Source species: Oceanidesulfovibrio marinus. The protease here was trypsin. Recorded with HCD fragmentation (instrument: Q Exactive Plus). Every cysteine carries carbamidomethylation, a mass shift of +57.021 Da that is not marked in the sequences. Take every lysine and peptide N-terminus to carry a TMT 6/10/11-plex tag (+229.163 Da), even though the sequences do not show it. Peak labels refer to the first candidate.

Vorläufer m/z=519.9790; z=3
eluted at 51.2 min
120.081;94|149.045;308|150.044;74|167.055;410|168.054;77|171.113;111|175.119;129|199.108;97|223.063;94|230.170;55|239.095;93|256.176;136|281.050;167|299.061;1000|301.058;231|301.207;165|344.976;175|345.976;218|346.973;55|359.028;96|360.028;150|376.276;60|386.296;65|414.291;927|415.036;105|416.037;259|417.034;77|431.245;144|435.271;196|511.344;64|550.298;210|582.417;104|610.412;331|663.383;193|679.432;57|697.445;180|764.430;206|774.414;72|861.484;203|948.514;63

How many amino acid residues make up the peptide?
It has 12 residues.

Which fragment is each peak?
175.119: y1, 435.271: y3, 550.298: y4, 663.383: y5, 764.430: y6, 861.484: y7, 431.245: y7^2, 948.514: y8, 301.207: b1, 414.291: b2, 511.344: b3, 610.412: b4, 697.445: b5, 679.432: b5-H2O, 386.296: a2, 582.417: a4, 171.113: internal PT-CO, 199.108: internal PT, 120.081: imm F, 230.170: tag ion

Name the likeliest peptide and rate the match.
ALPVSPTIDFIR (prob. 99%)

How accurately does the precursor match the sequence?
The calculated m/z is 519.9782, so the error is +1.4 ppm.

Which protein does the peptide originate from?
Hypoxanthine phosphoribosyltransferase (hpt, A0A6P1ZIJ2), residues 54 to 65.